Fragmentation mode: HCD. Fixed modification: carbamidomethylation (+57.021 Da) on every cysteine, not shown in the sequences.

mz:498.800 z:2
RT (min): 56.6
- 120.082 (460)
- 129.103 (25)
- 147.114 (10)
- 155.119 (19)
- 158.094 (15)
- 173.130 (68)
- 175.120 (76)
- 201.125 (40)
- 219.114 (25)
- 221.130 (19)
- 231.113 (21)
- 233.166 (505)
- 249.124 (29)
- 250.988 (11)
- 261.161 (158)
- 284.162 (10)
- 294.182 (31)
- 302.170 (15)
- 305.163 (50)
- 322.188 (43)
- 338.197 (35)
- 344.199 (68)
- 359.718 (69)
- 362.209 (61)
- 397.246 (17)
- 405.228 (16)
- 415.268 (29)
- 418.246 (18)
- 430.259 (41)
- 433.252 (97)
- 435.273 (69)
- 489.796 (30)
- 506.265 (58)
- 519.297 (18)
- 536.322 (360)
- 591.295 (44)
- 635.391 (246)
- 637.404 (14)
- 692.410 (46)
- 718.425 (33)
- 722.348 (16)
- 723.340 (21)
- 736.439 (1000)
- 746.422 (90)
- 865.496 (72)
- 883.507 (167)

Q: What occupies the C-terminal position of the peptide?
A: Arginine (R)

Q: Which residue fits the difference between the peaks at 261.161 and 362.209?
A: Gap of 101.048 observed, consistent with residue mass 101.048 for threonine (T).

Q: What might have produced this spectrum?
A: LFTVTLFR
Reliability: very high, 99%

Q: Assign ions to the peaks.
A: 120.082 -> immonium F | 158.094 -> y1-NH3 | 173.130 -> TV-CO internal | 175.120 -> y1 | 201.125 -> TV internal | 221.130 -> FT-CO internal | 231.113 -> FT-H2O internal | 233.166 -> a2 | 249.124 -> FT internal | 261.161 -> b2 | 284.162 -> TVT-H2O internal | 302.170 -> TVT internal | 305.163 -> y2-NH3 | 322.188 -> y2 | 344.199 -> b3-H2O | 359.718 -> y6-H2O++ | 362.209 -> b3 | 418.246 -> y3-NH3 | 433.252 -> y7-H2O++ | 435.273 -> y3 | 489.796 -> p-H2O++ | 519.297 -> y4-NH3 | 536.322 -> y4 | 635.391 -> y5 | 718.425 -> y6-H2O | 736.439 -> y6 | 865.496 -> y7-H2O | 883.507 -> y7

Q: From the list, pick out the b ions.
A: b2 and b3.

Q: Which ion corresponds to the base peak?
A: m/z: 736.439 | Ion: y6 | Description: the last 6 residues (TVTLFR), charge 1+